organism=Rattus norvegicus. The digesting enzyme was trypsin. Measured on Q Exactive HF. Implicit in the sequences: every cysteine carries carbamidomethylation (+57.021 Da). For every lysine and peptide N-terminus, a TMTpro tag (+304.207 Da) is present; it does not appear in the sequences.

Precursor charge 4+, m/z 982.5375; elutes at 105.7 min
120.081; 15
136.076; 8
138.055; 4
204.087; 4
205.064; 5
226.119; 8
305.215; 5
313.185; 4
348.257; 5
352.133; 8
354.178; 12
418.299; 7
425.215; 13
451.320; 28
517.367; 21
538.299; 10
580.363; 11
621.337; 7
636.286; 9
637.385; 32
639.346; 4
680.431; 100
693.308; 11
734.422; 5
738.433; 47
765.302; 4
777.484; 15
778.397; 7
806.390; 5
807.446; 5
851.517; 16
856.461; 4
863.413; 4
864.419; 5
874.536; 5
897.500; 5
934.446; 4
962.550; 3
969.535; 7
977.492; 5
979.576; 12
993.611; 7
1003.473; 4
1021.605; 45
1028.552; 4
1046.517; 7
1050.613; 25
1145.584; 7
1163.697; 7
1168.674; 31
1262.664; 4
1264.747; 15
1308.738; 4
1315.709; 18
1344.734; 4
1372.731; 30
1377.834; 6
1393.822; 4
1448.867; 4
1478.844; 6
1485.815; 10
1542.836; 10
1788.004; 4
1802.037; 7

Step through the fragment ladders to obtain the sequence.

The precursor appears at m/z 982.5375 with charge 4+; its neutral mass is 3926.121 Da.

y series, reading in from the C-terminus, initial value water plus a proton (19.018):
y1 451.320: +432.302 = K(+304.21)
y2 580.363: +129.043 = E
y3 637.385: +57.022 = G
y4 738.433: +101.048 = T
y5 851.517: +113.084 = L/I
y6 979.576: +128.059 = Q
y7 1050.613: +71.037 = A
y8 1163.697: +113.084 = L/I
y9 1264.747: +101.050 = T
y10 1377.834: +113.087 = L/I
y11 1448.867: +71.033 = A
y? 1802.037: +353.170 = residues not identified by this step
What is left from the last y ion to MH+: 2125.09 = residues not identified by this step

Reading from the N-terminal end, the b series starts at a proton (1.007):
b1 418.299: +417.292 = L/I with the terminal +304.21
b2 517.367: +99.068 = V
b3 680.431: +163.064 = Y
b4 777.484: +97.053 = P
b5 874.536: +97.052 = P
b6 1021.605: +147.069 = F
b7 1168.674: +147.069 = F
b8 1315.709: +147.035 = M(+15.99)
b9 1372.731: +57.022 = G
b10 1485.815: +113.084 = L/I
b11 1542.836: +57.021 = G

b 1542.836 plus y 1802.037 differs from the neutral mass plus two protons by 583.26 = residues not identified by this step

Reading, N- to C-terminus: LVYPPFFM[Oxidation]GLG[583.26][353.170]ALTLAQLTGEK (unresolved stretches are given as masses). I and L are not distinguished.

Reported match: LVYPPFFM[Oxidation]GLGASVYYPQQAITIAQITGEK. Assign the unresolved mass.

583.26: ASVYY, 583.264 by calculation
353.170: PQQ, 353.170 by calculation
Its calculated mass is 3926.119 Da, and the precursor gives 3926.121.

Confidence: firm
Fragment ions: 680.431: b3; 738.433: y4; 1021.605: b6; 637.385: y3; 1168.674: b7; 1372.731: b9; 451.320: y1; 1050.613: y7; 517.367: b2; 1315.709: b8; 851.517: y5; 120.081: immonium F; 777.484: b4; 1264.747: y9; 425.215: int. PQQA; 354.178: int. PQQ; 979.576: y6; 693.308: int. PPFFM[Oxidation]G; 580.363: y2; 1542.836: b11; 538.299: int. PQQAI; 1485.815: b10; 636.286: int. PPFFM[Oxidation]; 136.076: immonium Y; 226.119: int. PQ; 352.133: int. FM[Oxidation]G; 993.611: a6; 418.299: b1; 1802.037: y14; 1163.697: y8; 1478.844: b11-CH4SO; 1377.834: y10; 874.536: b5; 305.215: tag ion; 205.064: int. M[Oxidation]G; 313.185: int. QAI; 1344.734: a9; 639.346: int. PQQAIT; 1448.867: y11; 1308.738: b9-CH4SO; 962.550: y6-NH3